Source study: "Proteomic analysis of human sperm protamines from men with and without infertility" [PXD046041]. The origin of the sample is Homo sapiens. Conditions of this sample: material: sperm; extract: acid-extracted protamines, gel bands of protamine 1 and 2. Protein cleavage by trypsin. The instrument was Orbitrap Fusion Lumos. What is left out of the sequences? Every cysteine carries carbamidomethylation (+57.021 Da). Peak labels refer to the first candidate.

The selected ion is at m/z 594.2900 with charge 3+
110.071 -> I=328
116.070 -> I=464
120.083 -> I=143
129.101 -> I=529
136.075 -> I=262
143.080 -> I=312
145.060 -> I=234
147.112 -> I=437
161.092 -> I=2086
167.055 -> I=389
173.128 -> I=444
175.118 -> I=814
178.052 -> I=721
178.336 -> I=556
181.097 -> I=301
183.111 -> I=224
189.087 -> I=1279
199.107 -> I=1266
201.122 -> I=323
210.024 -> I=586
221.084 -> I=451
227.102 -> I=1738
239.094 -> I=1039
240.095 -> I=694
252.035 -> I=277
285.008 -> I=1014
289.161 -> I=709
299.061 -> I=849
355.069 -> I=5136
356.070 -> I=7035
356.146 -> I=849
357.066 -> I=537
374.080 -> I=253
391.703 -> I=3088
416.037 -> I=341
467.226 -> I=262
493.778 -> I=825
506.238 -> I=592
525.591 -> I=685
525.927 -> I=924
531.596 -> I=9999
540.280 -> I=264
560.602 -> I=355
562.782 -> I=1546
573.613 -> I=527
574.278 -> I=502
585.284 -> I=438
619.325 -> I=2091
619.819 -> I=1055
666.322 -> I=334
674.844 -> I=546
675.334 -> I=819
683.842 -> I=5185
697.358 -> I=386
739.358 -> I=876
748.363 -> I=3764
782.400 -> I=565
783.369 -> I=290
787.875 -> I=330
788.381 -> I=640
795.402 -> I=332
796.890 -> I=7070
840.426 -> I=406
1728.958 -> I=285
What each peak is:
| m/z | ion |
|---|---|
| 175.118 | y1 +R |
| 289.161 | y2 +N |
| 782.400 | y6 |
| 391.703 | y6++ |
| 506.238 | y8++ +ND |
| 562.782 | y9++ +L |
| 619.325 | y10++ +L |
| 683.842 | y11++ +E |
| 748.363 | y12++ +E |
| 796.890 | y13++ +P |
| 531.596 | y13+++ |
| 560.602 | y14+++ +S |
| 189.087 | b2 +TS |
| 674.844 | y11-H2O++ |
| 675.334 | y11-NH3++ |
| 739.358 | y12-H2O++ |
| 788.381 | y13-NH3++ |
| 161.092 | a2 |
| 199.107 | int PE-CO |
| 227.102 | int PE |
| 356.146 | int PEE |
| 110.071 | H immonium |
First choice: TSPEELLNDHARENR
Reliability: almost certain
Mods: none | Molecular formula: C72H117N25O28 | Mass error: -1.0 ppm | Intensity explained: 60% | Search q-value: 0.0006 | Order not shown by the fragments: N8-D9, H10-E13